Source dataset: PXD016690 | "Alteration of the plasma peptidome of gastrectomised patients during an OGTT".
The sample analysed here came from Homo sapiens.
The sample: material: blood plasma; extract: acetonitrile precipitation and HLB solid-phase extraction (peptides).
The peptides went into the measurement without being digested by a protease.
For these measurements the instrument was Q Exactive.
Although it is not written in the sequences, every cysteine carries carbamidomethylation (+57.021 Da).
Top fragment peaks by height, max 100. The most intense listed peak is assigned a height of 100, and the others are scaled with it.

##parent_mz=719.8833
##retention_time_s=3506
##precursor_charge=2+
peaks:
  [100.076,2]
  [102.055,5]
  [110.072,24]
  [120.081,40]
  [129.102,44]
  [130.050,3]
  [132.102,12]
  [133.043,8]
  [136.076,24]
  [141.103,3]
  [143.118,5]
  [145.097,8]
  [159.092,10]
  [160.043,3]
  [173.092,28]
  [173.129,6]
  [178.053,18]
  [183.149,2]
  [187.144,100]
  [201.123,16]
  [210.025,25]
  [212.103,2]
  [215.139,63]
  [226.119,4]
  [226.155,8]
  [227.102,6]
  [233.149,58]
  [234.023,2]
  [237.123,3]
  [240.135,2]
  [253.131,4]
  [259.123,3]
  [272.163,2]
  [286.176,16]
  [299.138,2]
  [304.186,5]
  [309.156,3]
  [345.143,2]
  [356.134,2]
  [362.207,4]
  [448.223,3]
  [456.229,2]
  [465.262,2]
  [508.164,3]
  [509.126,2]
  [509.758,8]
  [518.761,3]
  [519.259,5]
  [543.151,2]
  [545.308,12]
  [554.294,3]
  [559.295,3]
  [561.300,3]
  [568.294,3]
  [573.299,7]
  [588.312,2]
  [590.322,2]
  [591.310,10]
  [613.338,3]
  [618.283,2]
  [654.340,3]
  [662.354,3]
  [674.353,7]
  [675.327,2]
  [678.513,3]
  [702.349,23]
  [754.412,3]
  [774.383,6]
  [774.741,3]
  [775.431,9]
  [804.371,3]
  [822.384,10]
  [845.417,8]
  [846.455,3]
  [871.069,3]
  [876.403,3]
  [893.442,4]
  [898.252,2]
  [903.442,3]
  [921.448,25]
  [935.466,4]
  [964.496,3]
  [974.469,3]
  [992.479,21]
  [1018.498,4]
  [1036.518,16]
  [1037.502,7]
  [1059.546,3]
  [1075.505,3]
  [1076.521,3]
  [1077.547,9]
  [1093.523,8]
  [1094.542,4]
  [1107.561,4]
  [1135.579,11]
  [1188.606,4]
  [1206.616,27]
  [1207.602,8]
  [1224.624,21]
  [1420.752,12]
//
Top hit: TLFGDKLCTVATL
Posterior probability: 0.99
Intensity explained: 53%
Bond coverage: 9 of 12
Observed mass: 1437.752 Da
Order taken from the database: T1-L2, G4-K6
Peak identities:
mz,ion
132.10,y1
233.15,y2
304.19,y3
1077.55,y10
1224.62,y11
215.14,b2
362.21,b3
662.35,b6
775.43,b7
935.47,b8
1036.52,b9
518.76,b9²⁺
1135.58,b10
568.29,b10²⁺
1206.62,b11
654.34,b12²⁺
286.18,y3-H2O
1059.55,y10-H2O
1207.60,y11-NH3
1018.50,b9-H2O
509.76,b9-H2O²⁺
559.30,b10-H2O²⁺
1188.61,b11-H2O
187.14,a2
145.10,int(AT-CO)
173.09,int(AT)
173.13,int(TV-CO)
201.12,int(TV)
272.16,int(TVA)
120.08,imm. F
133.04,imm. C(cam)